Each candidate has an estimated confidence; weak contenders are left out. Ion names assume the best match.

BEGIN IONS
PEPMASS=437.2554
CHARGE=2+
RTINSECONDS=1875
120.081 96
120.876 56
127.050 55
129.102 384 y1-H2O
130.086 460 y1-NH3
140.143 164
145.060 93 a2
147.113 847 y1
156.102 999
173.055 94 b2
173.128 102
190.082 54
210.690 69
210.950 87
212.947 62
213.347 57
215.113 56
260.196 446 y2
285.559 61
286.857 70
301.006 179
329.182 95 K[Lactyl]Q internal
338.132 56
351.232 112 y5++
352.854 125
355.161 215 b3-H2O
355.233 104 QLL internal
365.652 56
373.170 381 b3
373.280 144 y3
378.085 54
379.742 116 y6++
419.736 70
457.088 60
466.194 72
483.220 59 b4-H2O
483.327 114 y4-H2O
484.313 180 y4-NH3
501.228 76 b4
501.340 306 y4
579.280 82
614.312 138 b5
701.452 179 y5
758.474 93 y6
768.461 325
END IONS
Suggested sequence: DGK[Lactyl]QLLK - very likely, 90%
Monoisotopic mass: 872.4967 Da
Explained intensity: 60%
Bonds covered: 6 of 6

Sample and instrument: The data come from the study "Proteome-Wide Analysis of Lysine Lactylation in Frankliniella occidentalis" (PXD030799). This sample is of Frankliniella sp. BIOUG14947-G11 origin. The sample: material: whole insect; extract: anti-lactyllysine immunoaffinity enrichment. Enzyme: trypsin. Acquired on Q Exactive HF with HCD.